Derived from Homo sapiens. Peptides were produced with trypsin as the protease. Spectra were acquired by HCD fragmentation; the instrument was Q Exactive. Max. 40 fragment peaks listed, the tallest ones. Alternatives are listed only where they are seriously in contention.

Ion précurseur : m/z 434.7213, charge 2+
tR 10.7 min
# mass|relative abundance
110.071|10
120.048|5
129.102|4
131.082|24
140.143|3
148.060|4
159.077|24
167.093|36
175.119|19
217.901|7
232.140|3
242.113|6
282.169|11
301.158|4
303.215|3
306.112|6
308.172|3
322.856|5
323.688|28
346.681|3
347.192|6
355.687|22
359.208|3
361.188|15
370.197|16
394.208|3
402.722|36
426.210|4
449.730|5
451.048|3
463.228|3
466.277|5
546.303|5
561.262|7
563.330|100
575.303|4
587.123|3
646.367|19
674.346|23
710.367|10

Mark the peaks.
563.330 = y4+ | 402.722 = precursor-CH4SO++ | 323.688 = y5-CH4SO++ | 131.082 = a2+ | 159.077 = b2+ | 355.687 = y5++ | 175.119 = y1+ | 646.367 = y5-CH4SO+ | 282.169 = y4++ | 710.367 = y5+ | 242.113 = b3-CH4SO+ | 306.112 = b3+ | 466.277 = y3+ | 546.303 = y4-NH3+ | 426.210 = precursor-NH3++ | 303.215 = y2+

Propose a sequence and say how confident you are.
SAM(+15.99)PYKR
Probability correct: 99%
Runners-up: n/a